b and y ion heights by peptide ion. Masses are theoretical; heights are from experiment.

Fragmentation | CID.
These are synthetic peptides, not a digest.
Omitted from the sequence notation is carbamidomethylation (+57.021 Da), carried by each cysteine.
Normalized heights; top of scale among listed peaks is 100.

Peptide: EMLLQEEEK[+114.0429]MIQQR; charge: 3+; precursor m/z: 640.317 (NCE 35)
picco 216.122 int. 2 "y3++";
picco 261.090 int. 6 "b2";
picco 272.664 int. 5 "y4++";
picco 303.178 int. 19 "y2";
picco 338.184 int. 7 "y5++";
picco 374.174 int. 7 "b3";
picco 431.236 int. 100 "y3";
picco 459.253 int. 23 "y6++";
picco 487.258 int. 6 "b4";
picco 523.774 int. 19 "y7++";
picco 544.320 int. 77 "y4";
picco 588.296 int. 12 "y8++";
picco 652.817 int. 31 "y9++";
picco 675.361 int. 46 "y5";
picco 688.315 int. 4 "b10++";
picco 716.846 int. 69 "y10++";
picco 744.360 int. 7 "b6";
picco 808.887 int. 1 "b12++";
picco 829.930 int. 26 "y12++";
picco 872.916 int. 3 "b13++";
picco 873.402 int. 4 "b7";
picco 895.450 int. 2 "y13++";
picco 917.499 int. 1 "y6";
picco 1002.445 int. 9 "b8"

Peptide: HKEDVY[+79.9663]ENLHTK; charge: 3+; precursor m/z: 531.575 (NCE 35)
picco 198.106 int. 2 "b3++";
picco 248.160 int. 40 "y2";
picco 249.655 int. 1 "y4++";
picco 255.619 int. 11 "b4++";
picco 266.161 int. 17 "b2";
picco 305.153 int. 21 "b5++";
picco 306.677 int. 6 "y5++";
picco 371.198 int. 7 "y6++";
picco 385.219 int. 31 "y3";
picco 395.204 int. 11 "b3";
picco 426.668 int. 22 "b6++";
picco 491.189 int. 31 "b7++";
picco 492.713 int. 52 "y7++";
picco 498.303 int. 26 "y4";
picco 510.231 int. 100 "b4";
picco 542.247 int. 56 "y8++";
picco 548.211 int. 27 "b8++";
picco 599.761 int. 10 "y9++";
picco 604.753 int. 10 "b9++";
picco 609.299 int. 25 "b5";
picco 612.346 int. 40 "y5";
picco 664.282 int. 40 "y10++";
picco 673.282 int. 44 "b10++";
picco 723.806 int. 42 "b11++";
picco 728.329 int. 37 "y11++";
picco 741.389 int. 41 "y6";
picco 852.329 int. 9 "b6";
picco 981.371 int. 6 "b7";
picco 984.419 int. 21 "y7";
picco 1083.487 int. 2 "y8";
picco 1095.414 int. 3 "b8";
picco 1198.514 int. 1 "y9";
picco 1208.498 int. 11 "b9"

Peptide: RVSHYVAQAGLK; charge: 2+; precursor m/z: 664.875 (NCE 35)
picco 260.197 int. 5 "y2";
picco 317.218 int. 16 "y3";
picco 371.703 int. 11 "b6++";
picco 388.255 int. 26 "y4";
picco 407.222 int. 16 "b7++";
picco 471.251 int. 37 "b8++";
picco 480.268 int. 16 "b4";
picco 506.770 int. 26 "b9++";
picco 516.314 int. 16 "y5";
picco 535.281 int. 100 "b10++";
picco 537.291 int. 11 "y10++";
picco 587.351 int. 37 "y6";
picco 591.823 int. 63 "b11++";
picco 643.331 int. 89 "b5";
picco 686.420 int. 16 "y7";
picco 742.399 int. 37 "b6";
picco 813.437 int. 21 "b7";
picco 849.483 int. 16 "y8";
picco 941.495 int. 42 "b8";
picco 986.542 int. 11 "y9";
picco 1012.532 int. 32 "b9";
picco 1069.554 int. 32 "b10";
picco 1172.642 int. 11 "y11";
picco 1182.638 int. 58 "b11"

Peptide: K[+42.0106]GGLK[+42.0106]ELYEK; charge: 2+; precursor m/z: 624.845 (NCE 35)
picco 228.134 int. 5 "b2";
picco 276.155 int. 8 "y2";
picco 285.156 int. 2 "b3";
picco 341.176 int. 2 "y5++";
picco 398.240 int. 13 "b4";
picco 426.229 int. 2 "y6++";
picco 439.219 int. 22 "y3";
picco 482.771 int. 6 "y7++";
picco 487.271 int. 1 "b8++";
picco 511.282 int. 6 "y8++";
picco 539.793 int. 12 "y9++";
picco 551.793 int. 3 "b9++";
picco 552.303 int. 23 "y4";
picco 568.345 int. 12 "b5";
picco 681.345 int. 25 "y5";
picco 697.388 int. 9 "b6";
picco 810.472 int. 17 "b7";
picco 851.451 int. 36 "y6";
picco 964.535 int. 10 "y7";
picco 973.535 int. 19 "b8";
picco 1021.556 int. 25 "y8";
picco 1078.578 int. 100 "y9";
picco 1102.578 int. 24 "b9"

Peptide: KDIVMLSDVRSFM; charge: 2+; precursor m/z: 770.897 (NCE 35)
picco 244.129 int. 6 "b2";
picco 297.127 int. 2 "y2";
picco 357.213 int. 9 "b3";
picco 384.159 int. 1 "y3";
picco 456.282 int. 13 "b4";
picco 477.739 int. 1 "y8++";
picco 540.260 int. 13 "y4";
picco 543.260 int. 2 "y9++";
picco 579.321 int. 7 "b10++";
picco 587.322 int. 20 "b5";
picco 622.837 int. 5 "b11++";
picco 639.328 int. 100 "y5";
picco 649.336 int. 28 "y11++";
picco 696.371 int. 25 "b12++";
picco 700.406 int. 32 "b6";
picco 706.849 int. 7 "y12++";
picco 754.355 int. 23 "y6";
picco 787.438 int. 6 "b7";
picco 841.387 int. 56 "y7";
picco 902.465 int. 65 "b8";
picco 954.471 int. 47 "y8";
picco 1001.534 int. 9 "b9";
picco 1085.512 int. 65 "y9";
picco 1157.635 int. 4 "b10";
picco 1184.580 int. 27 "y10";
picco 1244.667 int. 1 "b11";
picco 1297.664 int. 15 "y11";
picco 1391.735 int. 1 "b12";
picco 1412.691 int. 19 "y12"

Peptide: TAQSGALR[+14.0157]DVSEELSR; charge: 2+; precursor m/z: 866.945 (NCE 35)
picco 262.151 int. 2 "y2";
picco 301.151 int. 1 "b3";
picco 375.235 int. 22 "y3";
picco 388.183 int. 2 "b4";
picco 445.204 int. 1 "b5";
picco 467.727 int. 2 "y8++";
picco 504.278 int. 41 "y4";
picco 507.272 int. 1 "b10++";
picco 516.241 int. 3 "b6";
picco 552.786 int. 4 "y9++";
picco 609.328 int. 3 "y10++";
picco 615.310 int. 5 "b12++";
picco 629.325 int. 4 "b7";
picco 633.320 int. 6 "y5";
picco 644.846 int. 4 "y11++";
picco 673.357 int. 9 "y12++";
picco 679.831 int. 7 "b13++";
picco 716.873 int. 7 "y13++";
picco 720.352 int. 26 "y6";
picco 736.373 int. 2 "b14++";
picco 779.889 int. 3 "b15++";
picco 780.902 int. 7 "y14++";
picco 799.442 int. 11 "b8";
picco 816.421 int. 7 "y15++";
picco 819.421 int. 100 "y7";
picco 914.469 int. 84 "b9";
picco 934.448 int. 51 "y8";
picco 1013.537 int. 13 "b10";
picco 1100.569 int. 7 "b11";
picco 1229.612 int. 49 "b12";
picco 1358.655 int. 45 "b13";
picco 1471.739 int. 13 "b14";
picco 1558.771 int. 16 "b15"

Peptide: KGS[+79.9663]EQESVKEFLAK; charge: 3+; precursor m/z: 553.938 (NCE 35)
picco 186.124 int. 9 "b2";
picco 218.150 int. 10 "y2";
picco 239.655 int. 1 "y4++";
picco 241.586 int. 1 "b4++";
picco 331.234 int. 4 "y3";
picco 353.122 int. 5 "b3";
picco 368.224 int. 19 "y6++";
picco 370.137 int. 2 "b6++";
picco 413.653 int. 3 "b7++";
picco 417.758 int. 9 "y7++";
picco 461.274 int. 100 "y8++";
picco 478.302 int. 24 "y4";
picco 482.165 int. 11 "b4";
picco 525.795 int. 77 "y9++";
picco 527.234 int. 73 "b9++";
picco 589.824 int. 51 "y10++";
picco 591.756 int. 11 "b10++";
picco 607.345 int. 39 "y5";
picco 610.223 int. 6 "b5";
picco 654.346 int. 26 "y11++";
picco 665.290 int. 7 "b11++";
picco 721.832 int. 25 "b12++";
picco 735.440 int. 42 "y6";
picco 737.845 int. 14 "y12++";
picco 739.266 int. 29 "b6";
picco 757.350 int. 10 "b13++";
picco 766.356 int. 40 "y13++";
picco 826.298 int. 8 "b7";
picco 834.508 int. 9 "y7";
picco 921.540 int. 9 "y8";
picco 925.366 int. 18 "b8";
picco 1050.583 int. 3 "y9";
picco 1053.461 int. 2 "b9"

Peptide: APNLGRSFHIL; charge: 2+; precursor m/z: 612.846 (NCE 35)
picco 245.186 int. 2 "y2";
picco 382.245 int. 2 "y3";
picco 396.224 int. 2 "b4";
picco 490.757 int. 62 "b9++";
picco 529.313 int. 4 "y4";
picco 547.299 int. 100 "b10++";
picco 577.327 int. 8 "y10++";
picco 829.468 int. 6 "y7";
picco 843.447 int. 6 "b8";
picco 942.552 int. 2 "y8";
picco 980.506 int. 9 "b9";
picco 1056.595 int. 2 "y9"

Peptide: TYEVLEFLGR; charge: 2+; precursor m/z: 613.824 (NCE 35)
picco 175.119 int. 2 "y1";
picco 232.140 int. 45 "y2";
picco 265.118 int. 44 "b2";
picco 345.224 int. 27 "y3";
picco 394.161 int. 46 "b3";
picco 481.769 int. 5 "y8++";
picco 492.293 int. 74 "y4";
picco 493.229 int. 77 "b4";
picco 563.301 int. 4 "y9++";
picco 606.313 int. 17 "b5";
picco 621.336 int. 79 "y5";
picco 734.420 int. 100 "y6";
picco 735.356 int. 81 "b6";
picco 833.488 int. 59 "y7";
picco 882.424 int. 14 "b7";
picco 962.531 int. 92 "y8";
picco 995.508 int. 33 "b8";
picco 1052.530 int. 6 "b9"